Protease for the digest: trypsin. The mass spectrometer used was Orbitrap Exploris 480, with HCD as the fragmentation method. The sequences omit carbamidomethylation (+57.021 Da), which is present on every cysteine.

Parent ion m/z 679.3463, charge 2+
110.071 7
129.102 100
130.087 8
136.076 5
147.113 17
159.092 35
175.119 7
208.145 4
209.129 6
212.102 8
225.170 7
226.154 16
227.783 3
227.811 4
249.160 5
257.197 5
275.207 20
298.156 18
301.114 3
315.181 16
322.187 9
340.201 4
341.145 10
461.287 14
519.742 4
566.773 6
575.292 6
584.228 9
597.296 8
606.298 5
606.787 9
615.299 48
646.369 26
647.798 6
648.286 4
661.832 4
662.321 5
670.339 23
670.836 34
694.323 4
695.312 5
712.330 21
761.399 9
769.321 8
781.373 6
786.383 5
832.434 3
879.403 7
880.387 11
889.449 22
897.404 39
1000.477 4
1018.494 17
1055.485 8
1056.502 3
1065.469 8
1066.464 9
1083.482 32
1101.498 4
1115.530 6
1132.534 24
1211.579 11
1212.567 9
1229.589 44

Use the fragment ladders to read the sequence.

For the precursor at m/z 679.3463 in charge state 2+, the neutral mass is 1356.678 Da.

y ladder (C-terminus first), start = water + proton (19.018):
y1 147.113: +128.095 = K
y2 275.207: +128.094 = K
y3 461.287: +186.080 = W
y5 646.369: +185.082 = a gap (could be A + N, or G + Q, in either order)
y6 761.399: +115.030 = D
y7 832.434: +71.035 = A
y8 889.449: +57.015 = G
y9 1018.494: +129.045 = E
y10 1132.534: +114.040 = N
y11 1229.589: +97.055 = P
Last y ion to whole peptide (MH+): 128.10 = K

Start at 1.007 (a proton) and follow the b series from the N-terminus:
b2 226.154: +225.147 = a gap (could be K + P, in either order)
b3 340.201: +114.047 = N
b ion 597.296: +257.095 = a gap (could be C(+57.02) + P, or E + Q, in either order)
b ion 712.330: +115.034 = D
b ion 897.404: +185.074 = a gap (could be A + N, or G + Q, in either order)
b ion 1083.482: +186.078 = W
b ion 1211.579: +128.097 = K
Between the last b ion and the whole peptide (MH+ - H2O): 128.10 = K

Putting the steps together: KPNEGAD[gap 185.074]WKK. This is not a full sequence.

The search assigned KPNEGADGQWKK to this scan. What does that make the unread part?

185.074 = GQ (calculated 185.080)
Calculated mass 1356.679 Da; observed 1356.678 Da.

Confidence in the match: confident, 99%
Peak identities:
147.11  y1
275.21  y2
461.29  y3
646.37  y5
761.40  y6
832.43  y7
889.45  y8
1018.49  y9
1132.53  y10
566.77  y10^2+
1229.59  y11
615.30  y11^2+
226.15  b2
340.20  b3
597.30  b6
712.33  b7
897.40  b9
1083.48  b10
1211.58  b11
606.30  b11^2+
129.10  y1-18
130.09  y1-17
257.20  y2-18
1000.48  y9-18
1212.57  y11-17
606.79  y11-17^2+
208.15  b2-18
209.13  b2-17
322.19  b3-18
694.32  b7-18
879.40  b9-18
880.39  b9-17
1065.47  b10-18
1066.46  b10-17
1055.49  a10
670.34  precursor-18^2+
670.84  precursor-17^2+
212.10  int(PN)
301.11  int(NEG)
315.18  int(WK)
341.15  int(PNE)
584.23  int(PNEGAD)
159.09  imm(W)